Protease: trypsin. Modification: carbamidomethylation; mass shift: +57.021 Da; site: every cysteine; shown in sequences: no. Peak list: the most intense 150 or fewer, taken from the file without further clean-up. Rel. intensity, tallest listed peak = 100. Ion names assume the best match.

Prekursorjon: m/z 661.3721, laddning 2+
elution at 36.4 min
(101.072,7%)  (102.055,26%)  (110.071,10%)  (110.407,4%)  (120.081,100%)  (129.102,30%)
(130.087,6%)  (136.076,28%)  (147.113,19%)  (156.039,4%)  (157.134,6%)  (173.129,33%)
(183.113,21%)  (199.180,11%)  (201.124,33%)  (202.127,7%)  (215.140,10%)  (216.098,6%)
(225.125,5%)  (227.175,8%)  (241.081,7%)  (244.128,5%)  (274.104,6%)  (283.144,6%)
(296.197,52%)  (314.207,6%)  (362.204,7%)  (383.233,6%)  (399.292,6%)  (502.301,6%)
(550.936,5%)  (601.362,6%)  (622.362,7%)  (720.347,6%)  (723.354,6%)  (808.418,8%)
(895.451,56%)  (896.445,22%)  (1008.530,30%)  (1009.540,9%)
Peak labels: y1 +K = 147.113 | y3 +NT = 362.204 | y5 +LF = 622.362 | y7 +AD = 808.418 | y8 +S = 895.451 | y9 +L = 1008.530 | b2 +IS = 201.124 | b3 +I = 314.207 | y1-H2O = 129.102 | y1-NH3 = 130.087 | y6-NH3 = 720.347 | b2-H2O = 183.113 | b3-H2O = 296.197 | a2 = 173.129 | int(IL-CO) = 199.180 | int(NT) = 216.098 | int(IL) = 227.175 | int(SAD) = 274.104 | Imm-F = 120.081 | b2 isotope = 202.127 | y8 isotope = 896.445 | y9 isotope = 1009.540
Top hit: ISILSADLFNTK
Confidence in the match: 99%
Elemental formula: C60H100N14O19
Precursor mass error: +0.6 ppm
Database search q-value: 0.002
Residues whose order the peaks leave open: I1-S2, A6-D7, L8-F9, N10-T11